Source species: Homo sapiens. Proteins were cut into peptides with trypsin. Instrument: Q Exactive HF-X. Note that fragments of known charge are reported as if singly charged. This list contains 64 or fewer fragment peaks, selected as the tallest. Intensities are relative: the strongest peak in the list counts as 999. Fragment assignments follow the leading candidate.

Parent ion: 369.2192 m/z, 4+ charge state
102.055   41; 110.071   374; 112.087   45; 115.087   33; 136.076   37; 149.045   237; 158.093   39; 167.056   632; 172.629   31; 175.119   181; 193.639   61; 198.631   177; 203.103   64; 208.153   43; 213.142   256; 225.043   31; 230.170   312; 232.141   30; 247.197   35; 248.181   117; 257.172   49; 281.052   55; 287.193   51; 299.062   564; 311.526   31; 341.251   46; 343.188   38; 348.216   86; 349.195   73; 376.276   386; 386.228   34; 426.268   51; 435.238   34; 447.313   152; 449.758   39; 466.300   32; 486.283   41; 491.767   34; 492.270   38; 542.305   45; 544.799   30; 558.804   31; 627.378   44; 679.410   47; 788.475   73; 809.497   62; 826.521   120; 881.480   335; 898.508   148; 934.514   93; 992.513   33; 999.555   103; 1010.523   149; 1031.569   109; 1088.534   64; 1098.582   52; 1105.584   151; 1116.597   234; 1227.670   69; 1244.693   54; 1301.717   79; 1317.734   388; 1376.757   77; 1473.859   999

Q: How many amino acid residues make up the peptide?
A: Residue count: 9.

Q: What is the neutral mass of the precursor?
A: Applying (m/z − 1.00728) × 4 yields 1472.848 Da.

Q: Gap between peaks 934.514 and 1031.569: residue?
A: Observed 97.055, residue mass 97.053, matched to proline (P).

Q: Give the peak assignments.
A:
y1+	376.276
y2+	447.313
y6+	934.514
y7+	1031.569
y8++	544.799
b1++	193.639
b4+	627.378
b6+	898.508
b6++	449.758
b7+++	343.188
b8+	1098.582
b2-NH3+	426.268
b2-H2O++	213.142
b6-NH3+	881.480
b7-NH3+	1010.523
prec+	1473.859
imm. E	102.055
imm. R-NH3	112.087
intact tag	230.170

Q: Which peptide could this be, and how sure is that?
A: (+229.16)-RGPSRDEAK(+229.16)
Probability: 0.99

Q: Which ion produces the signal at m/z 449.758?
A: m/z: 449.758 | Ion: b6++ | Description: the first 6 residues (RGPSRD), charge 2+

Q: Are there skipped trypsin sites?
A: No cut occurred after R1 and R5, so the count is 2.

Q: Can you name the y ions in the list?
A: y1, y2, y6, y7 and y8.

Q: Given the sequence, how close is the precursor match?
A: From the calculated m/z, 369.2189, an error of +0.8 ppm follows.